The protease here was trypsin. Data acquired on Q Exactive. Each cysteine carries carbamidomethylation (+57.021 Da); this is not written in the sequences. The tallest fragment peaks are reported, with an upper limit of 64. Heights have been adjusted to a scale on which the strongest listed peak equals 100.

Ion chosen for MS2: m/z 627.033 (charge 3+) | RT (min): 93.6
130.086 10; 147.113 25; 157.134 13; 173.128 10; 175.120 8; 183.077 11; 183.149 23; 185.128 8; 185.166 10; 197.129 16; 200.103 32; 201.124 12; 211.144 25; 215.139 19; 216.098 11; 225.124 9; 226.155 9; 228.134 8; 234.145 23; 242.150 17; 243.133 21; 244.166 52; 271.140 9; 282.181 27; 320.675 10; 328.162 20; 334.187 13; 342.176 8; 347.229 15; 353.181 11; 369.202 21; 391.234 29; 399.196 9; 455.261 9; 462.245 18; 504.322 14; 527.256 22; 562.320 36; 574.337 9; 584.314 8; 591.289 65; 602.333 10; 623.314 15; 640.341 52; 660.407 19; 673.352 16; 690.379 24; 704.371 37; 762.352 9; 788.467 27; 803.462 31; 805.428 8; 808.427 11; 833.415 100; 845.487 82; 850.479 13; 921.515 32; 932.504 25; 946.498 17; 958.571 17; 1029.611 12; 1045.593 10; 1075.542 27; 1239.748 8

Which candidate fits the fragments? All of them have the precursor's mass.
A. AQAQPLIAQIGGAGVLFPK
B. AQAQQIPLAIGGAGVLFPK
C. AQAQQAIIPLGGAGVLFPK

AQAQQIPLAIGGAGVLFPK, labeled B. Matched b and y ion counts: 12 for A, 17 for B and 13 for C.

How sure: high
What each peak is: 845.487 -> y9, 244.166 -> y2, 640.341 -> b6, 921.515 -> b9, 200.103 -> b2, 391.234 -> y3, 282.181 -> internal-PLA, 788.467 -> y8, 147.113 -> y1, 527.256 -> b5, 328.162 -> internal-QAQ, 660.407 -> y6, 242.150 -> internal-AIG, 958.571 -> y10, 623.314 -> b6-NH3, 504.322 -> y4, 850.479 -> b8, 1029.611 -> y11, 183.077 -> b2-NH3, 130.086 -> y1-NH3, 271.140 -> b3, 399.196 -> b4, 226.155 -> y2-H2O, 1239.748 -> y13, 228.134 -> internal-IGG